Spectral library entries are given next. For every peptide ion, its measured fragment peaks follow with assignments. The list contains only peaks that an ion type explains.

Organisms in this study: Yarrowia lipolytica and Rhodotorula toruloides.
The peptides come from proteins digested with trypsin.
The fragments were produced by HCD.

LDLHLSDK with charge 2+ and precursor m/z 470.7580
• 110.070;32 = immonium H
• 129.102;36 = y1-H2O
• 130.086;44 = y1-NH3
• 147.112;54 = y1
• 201.123;51 = a2
• 251.149;33 = int(LH)
• 300.160;55 = y5++
• 349.170;35 = y3
• 356.702;100 = y6++
• 414.216;73 = y7++
• 451.264;14 = a4
• 461.752;37 = p-H2O++
• 462.255;59 = y4
• 479.261;28 = b4
• 599.315;83 = y5
• 712.397;60 = y6
• 794.409;18 = b7
• 827.418;99 = y7
Est. probability: 0.99